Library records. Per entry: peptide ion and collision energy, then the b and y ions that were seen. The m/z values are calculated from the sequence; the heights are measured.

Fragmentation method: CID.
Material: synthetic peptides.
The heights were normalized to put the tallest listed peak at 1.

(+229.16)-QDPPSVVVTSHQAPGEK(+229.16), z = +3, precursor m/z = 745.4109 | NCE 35
- {330.200, 0.03} [y4++]
- {358.229, 0.05} [b1]
- {376.276, 0.08} [y1]
- {473.256, 0.79} [b2]
- {505.318, 0.03} [y2]
- {541.793, 0.02} [y8++]
- {562.340, 0.05} [y3]
- {570.308, 0.01} [b3]
- {592.317, 0.03} [y9++]
- {641.851, 0.03} [y10++]
- {659.393, 1.00} [y4]
- {667.361, 0.01} [b4]
- {688.872, 0.06} [b11++]
- {691.385, 0.01} [y11++]
- {730.430, 0.50} [y5]
- {752.901, 0.23} [b12++]
- {754.393, 0.28} [b5]
- {784.436, 0.02} [y13++]
- {788.420, 0.45} [b13++]
- {832.962, 0.01} [y14++]
- {836.946, 0.01} [b14++]
- {853.462, 0.11} [b6]
- {858.488, 0.16} [y6]
- {865.457, 0.01} [b15++]
- {881.488, 0.39} [y15++]
- {929.978, 0.07} [b16++]
- {939.002, 0.03} [y16++]
- {952.530, 0.09} [b7]
- {995.547, 0.08} [y7]
- {1051.599, 0.09} [b8]
- {1082.579, 0.04} [y8]
- {1152.646, 0.05} [b9]
- {1183.627, 0.04} [y9]
- {1239.678, 0.08} [b10]
- {1282.695, 0.01} [y10]

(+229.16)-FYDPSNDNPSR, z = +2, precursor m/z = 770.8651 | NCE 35
- {359.204, 0.02} [y3]
- {377.239, 0.04} [b1]
- {473.247, 0.23} [y4]
- {540.302, 0.03} [b2]
- {655.329, 0.93} [b3]
- {752.382, 0.04} [b4]
- {839.414, 0.01} [b5]
- {886.401, 1.00} [y8]
- {1001.428, 0.02} [y9]
- {1068.484, 0.25} [b7]
- {1164.492, 0.05} [y10]
- {1182.526, 0.05} [b8]
- {1366.611, 0.02} [b10]

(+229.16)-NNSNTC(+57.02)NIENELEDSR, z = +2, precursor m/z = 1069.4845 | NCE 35
- {344.213, 0.10} [b1]
- {377.178, 0.09} [y3]
- {458.256, 0.13} [b2]
- {506.221, 0.07} [y4]
- {545.288, 0.13} [b3]
- {619.305, 0.32} [y5]
- {659.331, 0.25} [b4]
- {748.347, 0.09} [y6]
- {760.379, 0.26} [b5]
- {862.390, 0.69} [y7]
- {897.882, 0.01} [y15++]
- {920.409, 0.18} [b6]
- {991.433, 0.40} [y8]
- {1034.452, 0.44} [b7]
- {1104.517, 0.18} [y9]
- {1147.536, 0.45} [b8]
- {1218.560, 0.19} [y10]
- {1276.579, 0.62} [b9]
- {1378.590, 0.19} [y11]
- {1390.622, 0.19} [b10]
- {1479.638, 0.21} [y12]
- {1519.664, 0.32} [b11]
- {1593.681, 0.11} [y13]
- {1632.749, 0.14} [b12]
- {1680.713, 0.15} [y14]
- {1761.791, 0.20} [b13]
- {1794.756, 0.11} [y15]
- {1876.818, 1.00} [b14]
- {1963.850, 0.11} [b15]

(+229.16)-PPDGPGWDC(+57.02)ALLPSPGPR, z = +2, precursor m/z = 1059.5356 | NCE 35
- {426.246, 0.03} [y4]
- {513.278, 0.01} [y5]
- {539.303, 0.93} [b3]
- {596.324, 0.05} [b4]
- {610.331, 0.13} [y6]
- {723.415, 0.05} [y7]
- {750.398, 0.02} [b6]
- {836.499, 0.02} [y8]
- {907.536, 0.03} [y9]
- {936.478, 0.04} [b7]
- {1067.567, 0.34} [y10]
- {1182.594, 0.05} [y11]
- {1211.535, 0.01} [b9]
- {1282.572, 0.03} [b10]
- {1368.673, 0.03} [y12]
- {1395.656, 0.08} [b11]
- {1425.694, 0.06} [y13]
- {1508.740, 0.14} [b12]
- {1522.747, 0.06} [y14]
- {1579.769, 1.00} [y15]
- {1692.825, 0.02} [b14]
- {1694.796, 0.02} [y16]
- {1791.848, 0.06} [y17]
- {1943.952, 0.02} [b17]

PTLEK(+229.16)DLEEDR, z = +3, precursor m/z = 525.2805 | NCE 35
- {175.119, 0.08} [y1]
- {199.108, 0.09} [b2]
- {290.146, 0.14} [y2]
- {312.192, 0.02} [b3]
- {388.675, 0.01} [y6++]
- {399.750, 0.35} [b5++]
- {419.188, 0.11} [y3]
- {441.234, 0.07} [b4]
- {457.263, 0.48} [b6++]
- {513.805, 0.21} [b7++]
- {548.231, 0.37} [y4]
- {567.304, 0.26} [y7++]
- {578.327, 0.11} [b8++]
- {631.825, 0.32} [y8++]
- {642.848, 0.16} [b9++]
- {661.315, 0.26} [y5]
- {688.367, 1.00} [y9++]
- {700.361, 0.23} [b10++]
- {738.891, 0.43} [y10++]
- {776.342, 0.22} [y6]
- {798.492, 0.01} [b5]

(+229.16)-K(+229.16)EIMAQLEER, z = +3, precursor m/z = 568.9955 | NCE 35
- {175.119, 0.06} [y1]
- {294.218, 0.03} [b1++]
- {304.162, 0.33} [y2]
- {358.739, 0.24} [b2++]
- {415.281, 0.10} [b3++]
- {433.204, 0.02} [y3]
- {480.801, 0.13} [b4++]
- {516.320, 0.14} [b5++]
- {546.288, 0.03} [y4]
- {580.349, 0.55} [b6++]
- {636.891, 0.35} [b7++]
- {674.347, 0.02} [y5]
- {701.412, 1.00} [b8++]
- {716.471, 0.02} [b2]
- {745.384, 0.07} [y6]
- {765.934, 0.31} [b9++]
- {829.555, 0.01} [b3]
- {876.424, 0.09} [y7]
- {960.595, 0.02} [b4]
- {989.508, 0.05} [y8]
- {1031.632, 0.03} [b5]
- {1118.551, 0.02} [y9]
- {1159.691, 0.01} [b6]